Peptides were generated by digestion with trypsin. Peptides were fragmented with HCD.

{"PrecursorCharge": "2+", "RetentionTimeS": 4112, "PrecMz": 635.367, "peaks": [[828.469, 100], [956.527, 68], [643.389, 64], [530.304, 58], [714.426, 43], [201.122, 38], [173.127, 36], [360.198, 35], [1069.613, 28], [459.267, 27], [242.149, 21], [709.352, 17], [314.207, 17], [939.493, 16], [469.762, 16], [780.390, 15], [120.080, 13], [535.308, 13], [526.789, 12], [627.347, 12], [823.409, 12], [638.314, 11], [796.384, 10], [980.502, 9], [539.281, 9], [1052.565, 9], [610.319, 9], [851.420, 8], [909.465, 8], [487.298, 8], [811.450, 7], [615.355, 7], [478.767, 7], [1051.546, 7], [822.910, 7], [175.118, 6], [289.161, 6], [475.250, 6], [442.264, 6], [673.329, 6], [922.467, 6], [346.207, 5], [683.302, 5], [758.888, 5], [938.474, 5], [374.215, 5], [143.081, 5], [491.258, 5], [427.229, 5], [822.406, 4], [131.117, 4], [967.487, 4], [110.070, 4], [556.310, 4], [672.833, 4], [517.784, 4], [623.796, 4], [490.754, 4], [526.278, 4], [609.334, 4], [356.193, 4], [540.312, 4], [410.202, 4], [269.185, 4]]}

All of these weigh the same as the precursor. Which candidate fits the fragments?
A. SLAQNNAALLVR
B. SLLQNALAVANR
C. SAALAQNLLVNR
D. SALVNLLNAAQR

B fits best.

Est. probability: 0.99
Assigned peaks: a2 = 173.127 | y1 = 175.118 | b2 = 201.122 | internal-LQ = 242.149 | y2 = 289.161 | b3 = 314.207 | internal-LQN = 356.193 | y3 = 360.198 | internal-LQNA = 427.229 | b4 = 442.264 | y4 = 459.267 | y9²⁺ = 478.767 | y10-NH3²⁺ = 526.789 | y5 = 530.304 | y10²⁺ = 535.308 | b5-NH3 = 539.281 | b5 = 556.310 | b6-H2O = 609.334 | b6-NH3 = 610.319 | b6 = 627.347 | y6 = 643.389 | y7 = 714.426 | y8-NH3 = 811.450 | y8 = 828.469 | y9-NH3 = 939.493 | y9 = 956.527 | y10 = 1069.613
Likely co-fragmented peptide: SELSHELIAAAAAYEAQK/3 at m/z 634.66, with y3 = 346.207 | y4 = 475.250 | y5 = 638.314 | b6 = 683.302 | y6 = 709.352 | y7 = 780.390 | b7 = 796.384 | y8 = 851.420 | b8 = 909.465 | y9 = 922.467 | b9 = 980.502 | b10 = 1051.546